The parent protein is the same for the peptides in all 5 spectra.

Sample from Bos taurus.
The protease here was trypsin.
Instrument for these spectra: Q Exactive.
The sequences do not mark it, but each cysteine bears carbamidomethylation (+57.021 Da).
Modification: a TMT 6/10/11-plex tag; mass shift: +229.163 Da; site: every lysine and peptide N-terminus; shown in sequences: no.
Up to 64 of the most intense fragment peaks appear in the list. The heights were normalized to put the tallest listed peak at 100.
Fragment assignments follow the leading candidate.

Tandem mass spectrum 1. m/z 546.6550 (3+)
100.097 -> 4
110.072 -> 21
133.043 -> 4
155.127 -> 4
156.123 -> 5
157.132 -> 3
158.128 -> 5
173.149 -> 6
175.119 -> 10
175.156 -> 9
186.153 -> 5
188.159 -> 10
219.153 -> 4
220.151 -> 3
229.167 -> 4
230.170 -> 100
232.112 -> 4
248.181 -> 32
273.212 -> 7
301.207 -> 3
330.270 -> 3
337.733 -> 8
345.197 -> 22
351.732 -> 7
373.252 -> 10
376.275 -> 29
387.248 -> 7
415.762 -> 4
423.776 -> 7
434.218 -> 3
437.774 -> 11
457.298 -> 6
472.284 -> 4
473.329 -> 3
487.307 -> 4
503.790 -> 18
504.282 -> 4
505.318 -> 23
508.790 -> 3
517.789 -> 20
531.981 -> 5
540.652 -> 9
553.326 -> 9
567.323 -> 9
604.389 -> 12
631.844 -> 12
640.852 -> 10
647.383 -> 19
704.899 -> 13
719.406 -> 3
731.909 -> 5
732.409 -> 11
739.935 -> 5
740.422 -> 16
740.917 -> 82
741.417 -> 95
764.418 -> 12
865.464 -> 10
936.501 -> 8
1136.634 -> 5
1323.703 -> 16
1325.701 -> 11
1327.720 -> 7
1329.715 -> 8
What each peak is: {"133.043": "C(cam) immonium", "230.170": "intact tag", "345.197": "b1", "351.732": "b2(2+)", "376.275": "y1", "387.248": "b3(2+)", "437.774": "b4(2+)", "487.307": "y2-H2O", "505.318": "y2", "517.789": "b5(2+)", "540.652": "parent-H2O(3+)", "567.323": "b6(2+)", "604.389": "y3", "631.844": "b7(2+)", "647.383": "y7(2+)", "764.418": "y4", "865.464": "y5", "936.501": "y6"}
Best match: DKATCVEK
Confidence in the match: almost certain
Other contenders: nothing close

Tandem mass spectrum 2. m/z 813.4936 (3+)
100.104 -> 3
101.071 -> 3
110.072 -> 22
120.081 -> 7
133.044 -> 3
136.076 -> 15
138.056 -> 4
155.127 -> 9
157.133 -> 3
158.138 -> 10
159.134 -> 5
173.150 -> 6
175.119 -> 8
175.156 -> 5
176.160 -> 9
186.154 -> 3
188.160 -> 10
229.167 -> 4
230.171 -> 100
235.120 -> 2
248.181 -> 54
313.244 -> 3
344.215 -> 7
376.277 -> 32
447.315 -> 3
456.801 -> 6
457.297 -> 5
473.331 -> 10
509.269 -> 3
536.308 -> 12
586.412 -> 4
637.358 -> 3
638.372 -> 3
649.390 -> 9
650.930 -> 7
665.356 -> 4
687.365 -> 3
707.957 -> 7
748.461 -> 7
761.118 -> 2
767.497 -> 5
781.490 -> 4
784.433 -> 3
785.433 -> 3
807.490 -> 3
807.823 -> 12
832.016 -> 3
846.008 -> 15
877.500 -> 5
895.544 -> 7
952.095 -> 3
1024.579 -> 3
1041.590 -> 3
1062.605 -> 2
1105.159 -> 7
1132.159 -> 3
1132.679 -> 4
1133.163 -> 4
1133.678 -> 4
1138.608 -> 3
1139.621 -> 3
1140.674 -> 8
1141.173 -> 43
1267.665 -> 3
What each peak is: {"120.081": "F immonium", "133.044": "C(cam) immonium", "230.171": "intact tag", "344.215": "b1", "376.277": "y1", "457.297": "b2", "536.308": "y2", "586.412": "b4(2+)", "649.390": "y3", "650.930": "b5(2+)", "707.957": "b6(2+)", "748.461": "y4", "781.490": "b7(2+)", "807.490": "parent-H2O(3+)", "807.823": "parent-NH3(3+)", "846.008": "b8(2+)", "877.500": "y5", "895.544": "b9(2+)", "952.095": "b10(2+)", "1024.579": "y6", "1138.608": "y7", "1139.621": "y7 M+1", "1267.665": "y8"}
Best match: NLKKENFEVLCK
Confidence in the match: almost certain
Other contenders: nothing close

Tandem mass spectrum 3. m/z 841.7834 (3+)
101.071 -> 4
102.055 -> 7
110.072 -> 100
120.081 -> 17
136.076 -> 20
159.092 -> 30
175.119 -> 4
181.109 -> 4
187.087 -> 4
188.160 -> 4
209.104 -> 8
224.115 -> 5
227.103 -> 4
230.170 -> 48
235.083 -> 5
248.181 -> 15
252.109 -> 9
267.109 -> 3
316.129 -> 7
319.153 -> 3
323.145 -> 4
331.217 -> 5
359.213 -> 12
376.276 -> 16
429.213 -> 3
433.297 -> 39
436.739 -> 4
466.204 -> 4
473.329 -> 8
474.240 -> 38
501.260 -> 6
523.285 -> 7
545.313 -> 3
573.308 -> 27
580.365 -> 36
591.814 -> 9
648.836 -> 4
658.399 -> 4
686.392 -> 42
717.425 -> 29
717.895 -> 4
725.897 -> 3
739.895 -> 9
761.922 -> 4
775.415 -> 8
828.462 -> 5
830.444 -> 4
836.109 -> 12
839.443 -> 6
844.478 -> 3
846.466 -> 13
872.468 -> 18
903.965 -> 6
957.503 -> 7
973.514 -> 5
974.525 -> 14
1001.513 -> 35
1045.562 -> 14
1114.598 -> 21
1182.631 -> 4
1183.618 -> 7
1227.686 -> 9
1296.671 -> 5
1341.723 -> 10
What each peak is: {"101.071": "Q immonium", "102.055": "E immonium", "110.072": "H immonium", "120.081": "F immonium", "159.092": "W immonium", "181.109": "HA-CO internal", "209.104": "HA internal", "224.115": "NH-CO internal", "230.170": "intact tag", "252.109": "NH internal", "267.109": "EH internal", "316.129": "WE internal", "323.145": "NHA internal", "331.217": "a1", "359.213": "b1", "376.276": "y1", "429.213": "IWE internal", "433.297": "y2", "466.204": "HAQE internal", "474.240": "b2", "523.285": "y7(2+)", "545.313": "a3", "573.308": "b3", "580.365": "y3", "591.814": "y8(2+)", "648.836": "y9(2+)", "658.399": "a4", "686.392": "b4", "717.425": "y4", "739.895": "b10(2+)", "761.922": "y11(2+)", "775.415": "b11(2+)", "828.462": "y5-H2O", "830.444": "b12-H2O(2+)", "836.109": "parent-NH3(3+)", "839.443": "b12(2+)", "844.478": "a5", "846.466": "y5", "872.468": "b5", "903.965": "b13(2+)", "957.503": "y6-NH3", "973.514": "a6", "974.525": "y6", "1001.513": "b6", "1045.562": "y7", "1114.598": "b7", "1182.631": "y8", "1227.686": "b8", "1296.671": "y9", "1341.723": "b9"}
Best match: EDVIWELLNHAQEHFGK
Confidence in the match: almost certain
Other contenders: nothing close

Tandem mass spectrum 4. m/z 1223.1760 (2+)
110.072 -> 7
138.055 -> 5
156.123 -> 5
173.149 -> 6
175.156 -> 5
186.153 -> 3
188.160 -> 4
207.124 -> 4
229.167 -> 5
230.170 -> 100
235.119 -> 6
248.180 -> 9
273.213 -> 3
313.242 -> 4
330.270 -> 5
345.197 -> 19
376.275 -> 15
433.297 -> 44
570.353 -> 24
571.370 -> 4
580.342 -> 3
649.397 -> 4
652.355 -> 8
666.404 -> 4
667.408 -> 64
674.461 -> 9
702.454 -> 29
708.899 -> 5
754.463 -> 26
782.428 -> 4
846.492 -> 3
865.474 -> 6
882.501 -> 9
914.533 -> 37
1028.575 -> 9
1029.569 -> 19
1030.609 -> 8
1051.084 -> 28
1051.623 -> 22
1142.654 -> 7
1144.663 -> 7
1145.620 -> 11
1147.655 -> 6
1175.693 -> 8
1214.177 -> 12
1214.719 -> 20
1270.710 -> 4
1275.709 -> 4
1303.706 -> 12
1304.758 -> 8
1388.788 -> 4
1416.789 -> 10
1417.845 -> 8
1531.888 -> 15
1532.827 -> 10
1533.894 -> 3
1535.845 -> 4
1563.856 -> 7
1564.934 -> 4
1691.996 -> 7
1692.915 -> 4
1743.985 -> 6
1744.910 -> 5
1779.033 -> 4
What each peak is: {"110.072": "H immonium", "207.124": "PH-CO internal", "230.170": "intact tag", "235.119": "PH internal", "345.197": "b1", "376.275": "y1", "433.297": "y2", "570.353": "y3", "649.397": "y4-H2O", "652.355": "b7(2+)", "667.408": "y4", "674.461": "a2", "702.454": "b2", "708.899": "b8(2+)", "782.428": "b9(2+)", "865.474": "y6-NH3", "882.501": "y6", "914.533": "b4", "1028.575": "b5", "1029.569": "y7", "1051.084": "y14(2+)", "1142.654": "y8", "1214.177": "parent-H2O(2+)", "1270.710": "y9", "1275.709": "a7", "1303.706": "b7", "1388.788": "a8", "1416.789": "b8", "1563.856": "b9"}
Best match: DKPDNFQLFQSPHGK
Confidence in the match: almost certain
Other contenders: nothing close

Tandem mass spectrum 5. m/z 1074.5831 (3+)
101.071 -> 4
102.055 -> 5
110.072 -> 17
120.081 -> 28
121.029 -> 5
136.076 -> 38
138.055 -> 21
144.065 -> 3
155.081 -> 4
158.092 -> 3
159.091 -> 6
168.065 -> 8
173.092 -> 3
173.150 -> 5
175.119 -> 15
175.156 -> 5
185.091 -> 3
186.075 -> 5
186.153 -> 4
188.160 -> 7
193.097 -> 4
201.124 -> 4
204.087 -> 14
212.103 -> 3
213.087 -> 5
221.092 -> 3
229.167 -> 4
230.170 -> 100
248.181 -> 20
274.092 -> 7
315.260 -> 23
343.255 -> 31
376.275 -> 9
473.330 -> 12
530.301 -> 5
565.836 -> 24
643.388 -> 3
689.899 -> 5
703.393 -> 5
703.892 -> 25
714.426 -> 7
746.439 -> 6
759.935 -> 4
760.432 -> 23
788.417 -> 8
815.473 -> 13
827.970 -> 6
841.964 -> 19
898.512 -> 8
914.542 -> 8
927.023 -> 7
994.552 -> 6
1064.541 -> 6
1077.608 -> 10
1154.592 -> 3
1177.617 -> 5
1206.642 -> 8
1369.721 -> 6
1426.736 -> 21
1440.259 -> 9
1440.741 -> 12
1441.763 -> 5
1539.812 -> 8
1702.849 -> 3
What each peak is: {"101.071": "Q immonium", "102.055": "E immonium", "120.081": "F immonium", "136.076": "Y immonium", "155.081": "TA-H2O internal", "158.092": "y1-NH3", "173.092": "TA internal", "175.119": "y1", "185.091": "PS internal", "193.097": "GY-CO internal", "201.124": "VT internal", "221.092": "GY internal", "230.170": "intact tag", "315.260": "a1", "343.255": "b1", "530.301": "y4", "565.836": "b6(2+)", "643.388": "y5", "703.892": "b8(2+)", "714.426": "y6", "760.432": "b9(2+)", "788.417": "PSKMD internal", "815.473": "y7", "841.964": "b10(2+)", "898.512": "b11(2+)", "914.542": "y8", "927.023": "b12(2+)", "1077.608": "y9", "1154.592": "b15(2+)", "1206.642": "y10", "1369.721": "y11", "1426.736": "y12", "1440.259": "y22(2+)", "1539.812": "y13"}
Best match: IPSKMDFELYLGYEYVTALQNLR
Confidence in the match: almost certain
Other contenders: nothing close

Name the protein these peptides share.
Serotransferrin (TF, Q29443).

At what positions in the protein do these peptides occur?
EDVIWELLNHAQEHFGK (283-299), DKPDNFQLFQSPHGK (300-314), IPSKMDFELYLGYEYVTALQNLR (328-350), NLKKENFEVLCK (579-590), DKATCVEK (618-625).

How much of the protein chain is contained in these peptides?
In residues: 75 of 704, or 11%.